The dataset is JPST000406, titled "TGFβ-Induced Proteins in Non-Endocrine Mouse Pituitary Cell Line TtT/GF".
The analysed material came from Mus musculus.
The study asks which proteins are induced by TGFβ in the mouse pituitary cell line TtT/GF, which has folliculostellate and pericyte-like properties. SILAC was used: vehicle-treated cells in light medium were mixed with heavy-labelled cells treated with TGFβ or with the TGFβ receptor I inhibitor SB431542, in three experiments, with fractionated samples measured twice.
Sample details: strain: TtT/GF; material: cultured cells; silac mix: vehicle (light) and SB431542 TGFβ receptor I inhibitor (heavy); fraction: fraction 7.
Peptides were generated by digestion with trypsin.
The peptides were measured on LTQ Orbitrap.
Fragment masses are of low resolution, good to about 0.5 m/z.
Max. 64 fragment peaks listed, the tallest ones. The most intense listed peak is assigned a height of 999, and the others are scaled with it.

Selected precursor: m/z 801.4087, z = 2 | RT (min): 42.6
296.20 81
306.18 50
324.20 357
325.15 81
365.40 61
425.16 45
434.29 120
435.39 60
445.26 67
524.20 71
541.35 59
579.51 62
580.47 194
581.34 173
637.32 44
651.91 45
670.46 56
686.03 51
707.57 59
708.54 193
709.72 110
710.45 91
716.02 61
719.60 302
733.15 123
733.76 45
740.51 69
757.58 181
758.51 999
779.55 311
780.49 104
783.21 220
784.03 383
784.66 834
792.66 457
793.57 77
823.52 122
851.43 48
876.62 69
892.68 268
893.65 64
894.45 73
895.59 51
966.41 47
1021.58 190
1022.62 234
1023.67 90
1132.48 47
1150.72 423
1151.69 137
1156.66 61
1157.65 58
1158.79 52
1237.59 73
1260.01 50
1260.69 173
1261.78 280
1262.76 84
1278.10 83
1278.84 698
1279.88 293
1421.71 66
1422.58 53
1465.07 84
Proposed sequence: HWQEELAQSQALR(+6.02)
Assignment confidence: 99%
Other candidates: none
Chemical formula: C63[13C]6H106N22O22
Explained intensity: 57%
Cleavages seen: 10 of 12
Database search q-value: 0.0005
Protein's organism: Mus musculus
Observed mass: 1600.803 Da
Assigned peaks:
m/z 365.40: y3
m/z 580.47: y5
m/z 708.54: y6
m/z 779.55: y7
m/z 892.68: y8
m/z 1021.58: y9
m/z 1150.72: y10
m/z 1278.84: y11
m/z 733.15: y12(2+)
m/z 324.20: b2
m/z 581.34: b4
m/z 710.45: b5
m/z 823.52: b6
m/z 894.45: b7
m/z 1022.62: b8
m/z 1237.59: b10
m/z 1421.71: b12
m/z 1260.69: y11-18
m/z 1261.78: y11-17
m/z 306.18: b2-18
m/z 434.29: b3-18
m/z 876.62: b7-18
m/z 296.20: a2
m/z 792.66: precursor-18(2+)
m/z 709.72: y6 13C
m/z 780.49: y7 13C
m/z 893.65: y8 13C
m/z 895.59: b7 13C
m/z 1023.67: b8 13C
m/z 1151.69: y10 13C
m/z 1262.76: y11-17 13C
m/z 1279.88: y11 13C
m/z 1422.58: b12 13C